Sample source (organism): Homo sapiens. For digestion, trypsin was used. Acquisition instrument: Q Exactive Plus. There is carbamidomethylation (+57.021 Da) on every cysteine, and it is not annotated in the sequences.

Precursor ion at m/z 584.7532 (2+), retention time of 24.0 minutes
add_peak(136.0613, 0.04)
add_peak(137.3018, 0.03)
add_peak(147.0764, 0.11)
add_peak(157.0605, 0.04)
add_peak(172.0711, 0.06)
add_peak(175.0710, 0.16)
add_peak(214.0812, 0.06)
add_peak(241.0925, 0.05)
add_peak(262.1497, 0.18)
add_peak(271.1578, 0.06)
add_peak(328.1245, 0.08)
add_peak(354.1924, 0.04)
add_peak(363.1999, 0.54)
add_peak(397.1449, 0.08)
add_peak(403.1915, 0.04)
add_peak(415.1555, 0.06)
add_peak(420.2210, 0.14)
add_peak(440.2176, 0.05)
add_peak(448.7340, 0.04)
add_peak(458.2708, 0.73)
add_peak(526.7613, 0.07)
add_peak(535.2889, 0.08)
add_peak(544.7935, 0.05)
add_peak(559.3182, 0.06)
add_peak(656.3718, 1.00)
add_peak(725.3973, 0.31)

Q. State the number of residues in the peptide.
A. Its length is 11 residues.

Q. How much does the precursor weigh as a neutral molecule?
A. 1167.492 Da = 2 × (m/z − 1.00728).

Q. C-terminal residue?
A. The residue is arginine (R).

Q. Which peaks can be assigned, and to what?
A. 262.1497 [y(2)], 458.2708 [y(4)], 559.3182 [y(5)], 656.3718 [y(6)], 175.0710 [b(2)], 271.1578 [y(5)-H2O²⁺], 725.3973 [y(7)-H3PO4], 363.1999 [y(7)-H3PO4²⁺], 420.2210 [y(8)-H3PO4²⁺], 448.7340 [y(9)-H3PO4²⁺], 157.0605 [b(2)-H2O], 214.0812 [b(3)-H2O], 328.1245 [b(4)-H2O], 415.1555 [b(5)-H3PO4], 147.0764 [a(2)], 172.0711 [internal-GN]

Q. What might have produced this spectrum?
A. SSGNS[Phospho]PTPVSR
Estimated confidence: firm

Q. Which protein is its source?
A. BAG family molecular chaperone regulator 4 (BAG4, O95429), residues 175 to 185.